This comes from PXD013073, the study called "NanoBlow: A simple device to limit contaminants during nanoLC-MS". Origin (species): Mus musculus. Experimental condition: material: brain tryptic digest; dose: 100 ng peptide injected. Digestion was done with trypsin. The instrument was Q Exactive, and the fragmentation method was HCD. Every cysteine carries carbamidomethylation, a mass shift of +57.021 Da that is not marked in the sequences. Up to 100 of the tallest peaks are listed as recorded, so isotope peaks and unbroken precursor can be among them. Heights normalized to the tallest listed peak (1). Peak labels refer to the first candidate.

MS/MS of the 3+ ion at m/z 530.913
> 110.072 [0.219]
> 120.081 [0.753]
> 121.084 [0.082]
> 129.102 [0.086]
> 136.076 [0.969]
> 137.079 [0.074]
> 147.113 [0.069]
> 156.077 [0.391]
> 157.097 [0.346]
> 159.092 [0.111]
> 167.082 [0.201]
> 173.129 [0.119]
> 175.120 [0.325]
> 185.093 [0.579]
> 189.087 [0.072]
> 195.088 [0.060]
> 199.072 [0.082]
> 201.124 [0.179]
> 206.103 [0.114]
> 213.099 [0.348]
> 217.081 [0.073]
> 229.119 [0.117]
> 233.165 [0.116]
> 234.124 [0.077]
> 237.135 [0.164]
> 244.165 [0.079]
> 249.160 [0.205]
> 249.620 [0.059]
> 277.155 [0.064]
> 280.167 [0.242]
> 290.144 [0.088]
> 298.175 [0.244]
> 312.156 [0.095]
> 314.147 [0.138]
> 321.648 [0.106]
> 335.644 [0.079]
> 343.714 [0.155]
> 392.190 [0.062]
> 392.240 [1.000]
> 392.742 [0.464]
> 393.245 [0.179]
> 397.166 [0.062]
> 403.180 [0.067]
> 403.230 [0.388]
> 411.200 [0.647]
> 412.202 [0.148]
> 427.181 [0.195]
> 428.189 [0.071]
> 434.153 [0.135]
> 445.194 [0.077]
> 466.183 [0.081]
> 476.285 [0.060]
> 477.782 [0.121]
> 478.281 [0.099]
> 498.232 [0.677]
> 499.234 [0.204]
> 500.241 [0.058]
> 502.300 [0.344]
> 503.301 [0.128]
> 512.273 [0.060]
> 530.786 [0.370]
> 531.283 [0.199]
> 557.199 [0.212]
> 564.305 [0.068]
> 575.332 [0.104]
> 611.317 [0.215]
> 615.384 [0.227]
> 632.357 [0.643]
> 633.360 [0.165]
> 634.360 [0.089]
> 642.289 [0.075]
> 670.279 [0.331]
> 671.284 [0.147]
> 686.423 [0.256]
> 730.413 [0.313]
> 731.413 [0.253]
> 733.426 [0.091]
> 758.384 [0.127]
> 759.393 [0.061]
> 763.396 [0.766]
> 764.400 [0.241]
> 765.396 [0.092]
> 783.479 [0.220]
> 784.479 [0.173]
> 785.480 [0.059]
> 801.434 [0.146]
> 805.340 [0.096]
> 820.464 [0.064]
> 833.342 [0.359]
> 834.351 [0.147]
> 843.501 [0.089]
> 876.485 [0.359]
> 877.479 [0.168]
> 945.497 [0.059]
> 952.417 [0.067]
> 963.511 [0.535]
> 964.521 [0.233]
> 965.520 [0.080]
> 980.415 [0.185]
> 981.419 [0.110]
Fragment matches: y1 (156.077), y2 (213.099), y3 (314.147), y4 (411.200), y4++ (206.103), y5 (498.232), y5++ (249.620), y6 (611.317), y7 (758.384), b2 (237.135), b3 (397.166), b4 (557.199), b5 (670.279), b5++ (335.644), b6 (833.342), b7 (980.415), y2-H2O (195.088), a5 (642.289), a7 (952.417), ISP-H2O internal (280.167), ISP internal (298.175), CCL internal (434.153), Imm-H (110.072), Imm-F (120.081), Imm-Y (136.076), Imm-F M+1 (121.084), Imm-Y M+1 (137.079), y4 M+1 (412.202), y5 M+1 (499.234), y5 M+2 (500.241), b5 M+1 (671.284), y7 M+1 (759.393), b6 M+1 (834.351), b7 M+1 (981.419)
Suggested sequence: VHCCLYFISPTGH 0.99
Modifications: only the fixed ones | Chemical formula: C71H103N19O19S2 | Calculated monoisotopic mass: 1589.7119 Da | Share of listed intensity explained: 38% | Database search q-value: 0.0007 | Source protein: Neuronal-specific septin-3 (Septin3, Q9Z1S5) | Organism: Mus musculus | Neutral mass: 1589.717 Da | Residues whose order the peaks leave open: V1-H2